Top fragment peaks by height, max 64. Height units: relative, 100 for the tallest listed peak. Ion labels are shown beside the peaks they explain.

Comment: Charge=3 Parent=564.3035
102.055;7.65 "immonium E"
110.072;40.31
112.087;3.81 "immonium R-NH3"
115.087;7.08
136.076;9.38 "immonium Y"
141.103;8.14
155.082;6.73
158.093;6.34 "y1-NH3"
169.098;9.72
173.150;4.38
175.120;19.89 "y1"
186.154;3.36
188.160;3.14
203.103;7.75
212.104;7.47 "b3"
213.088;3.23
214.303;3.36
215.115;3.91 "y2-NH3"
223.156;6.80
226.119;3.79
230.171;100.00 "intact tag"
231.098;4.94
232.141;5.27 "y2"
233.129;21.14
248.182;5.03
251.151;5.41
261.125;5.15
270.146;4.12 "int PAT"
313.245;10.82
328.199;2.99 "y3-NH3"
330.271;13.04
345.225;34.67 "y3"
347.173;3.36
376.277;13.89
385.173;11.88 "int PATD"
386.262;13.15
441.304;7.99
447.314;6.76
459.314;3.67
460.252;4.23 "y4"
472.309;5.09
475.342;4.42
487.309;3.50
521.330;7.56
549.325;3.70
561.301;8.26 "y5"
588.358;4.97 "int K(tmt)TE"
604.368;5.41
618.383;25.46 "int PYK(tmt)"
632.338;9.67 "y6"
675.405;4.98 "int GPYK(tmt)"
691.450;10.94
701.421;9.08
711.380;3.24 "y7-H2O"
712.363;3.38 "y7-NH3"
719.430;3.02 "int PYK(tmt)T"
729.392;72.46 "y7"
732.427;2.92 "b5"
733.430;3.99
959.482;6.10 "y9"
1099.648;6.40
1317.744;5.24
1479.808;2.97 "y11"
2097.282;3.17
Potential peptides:
  GGPYK(tmt)TEPATDLGR - 99%
Mods: a TMT 6/10/11-plex tag on K5; Elemental formula: C71[13C]4H120N19[15N]O24; Precursor error: -0.1 ppm; Bonds covered: 9 of 13; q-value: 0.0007; From protein: Lanosterol synthase (LSS, P48449); Position in protein: 11-24; Taxon: Homo sapiens; Precursor neutral mass: 1689.889 Da

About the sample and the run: Species of origin: Homo sapiens. Experimental condition: strain: iPSC line with NKX2-1 GFP and SFTPC tdTomato reporters; material: iPSC-derived alveolar epithelial type 2 cells; genotype: doxycycline-inducible KRAS G12D in AAVS1; extract: whole proteome; tmt mix: doxycycline vs vehicle. The digest was prepared with trypsin. Instrument used: Q Exactive HF-X. The software merged each recognised isotope cluster into one peak at charge 1.